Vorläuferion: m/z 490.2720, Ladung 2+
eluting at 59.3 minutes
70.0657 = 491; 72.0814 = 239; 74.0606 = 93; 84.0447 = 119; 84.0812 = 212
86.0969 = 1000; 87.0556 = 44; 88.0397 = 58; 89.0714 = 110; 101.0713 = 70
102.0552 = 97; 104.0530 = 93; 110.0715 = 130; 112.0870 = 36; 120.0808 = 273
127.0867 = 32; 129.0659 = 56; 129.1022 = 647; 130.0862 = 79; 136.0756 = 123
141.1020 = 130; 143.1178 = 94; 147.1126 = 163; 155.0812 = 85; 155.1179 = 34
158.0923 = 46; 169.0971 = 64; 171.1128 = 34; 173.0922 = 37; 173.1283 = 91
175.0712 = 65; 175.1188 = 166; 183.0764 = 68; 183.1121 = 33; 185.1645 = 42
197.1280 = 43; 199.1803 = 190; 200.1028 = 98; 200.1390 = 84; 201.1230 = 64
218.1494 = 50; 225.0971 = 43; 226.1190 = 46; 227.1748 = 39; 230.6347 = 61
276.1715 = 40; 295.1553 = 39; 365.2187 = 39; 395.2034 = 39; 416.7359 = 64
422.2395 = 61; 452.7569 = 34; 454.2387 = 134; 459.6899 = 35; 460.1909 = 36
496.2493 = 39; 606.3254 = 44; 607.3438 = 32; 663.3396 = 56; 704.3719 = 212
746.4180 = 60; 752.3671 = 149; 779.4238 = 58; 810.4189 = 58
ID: AQTAELFAK via the M+1 peak 75% or KFIEWTR 15%
The evidence is split between these peptides.
Measured neutral mass: 978.529 Da (M+1 peak)
Assigned peaks under the best match:
- y1, 147.1126
- y2, 218.1494
- y3, 365.2187
- y5, 607.3438
- y7, 779.4238
- b2, 200.1028
- y1-H2O, 129.1022
- y1-NH3, 130.0862
- y2-H2O, 200.1390
- y2-NH3, 201.1230
- b2-NH3, 183.0764
- imm(T), 74.0606
- imm(E-H2O), 84.0447
- imm(K-NH3), 84.0812
- imm(L/I), 86.0969
- imm(Q), 101.0713
- imm(E), 102.0552
- imm(F), 120.0808

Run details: The study's record names Homo sapiens and Mus musculus. The digesting enzyme was trypsin. The measurements were made on Q Exactive.